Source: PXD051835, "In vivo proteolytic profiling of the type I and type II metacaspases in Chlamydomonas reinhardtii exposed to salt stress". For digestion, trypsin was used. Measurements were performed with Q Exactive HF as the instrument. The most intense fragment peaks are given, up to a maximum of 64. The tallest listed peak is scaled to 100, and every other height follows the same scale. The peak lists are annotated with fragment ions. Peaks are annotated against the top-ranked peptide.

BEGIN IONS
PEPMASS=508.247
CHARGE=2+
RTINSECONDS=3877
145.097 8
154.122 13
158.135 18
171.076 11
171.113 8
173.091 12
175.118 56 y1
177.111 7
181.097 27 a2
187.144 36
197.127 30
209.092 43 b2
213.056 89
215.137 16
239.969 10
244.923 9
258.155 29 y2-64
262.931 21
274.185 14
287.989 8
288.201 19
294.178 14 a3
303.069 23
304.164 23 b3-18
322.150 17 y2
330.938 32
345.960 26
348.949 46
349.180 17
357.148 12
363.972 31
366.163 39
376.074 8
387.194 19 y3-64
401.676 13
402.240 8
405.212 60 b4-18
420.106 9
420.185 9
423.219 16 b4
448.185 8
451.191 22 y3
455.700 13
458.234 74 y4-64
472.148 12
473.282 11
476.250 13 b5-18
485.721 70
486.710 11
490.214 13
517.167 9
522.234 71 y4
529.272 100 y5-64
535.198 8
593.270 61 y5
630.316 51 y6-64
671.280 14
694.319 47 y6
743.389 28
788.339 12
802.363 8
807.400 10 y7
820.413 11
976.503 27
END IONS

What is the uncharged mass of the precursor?
M = (m/z − 1.00728) × 2 = 1014.479 Da.

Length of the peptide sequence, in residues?
The peptide is 9 residues long.

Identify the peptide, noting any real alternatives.
[-17.0265]-QPLTAAEM[+15.9949]R
Confidence: secure, 99%
Not ruled out: nothing close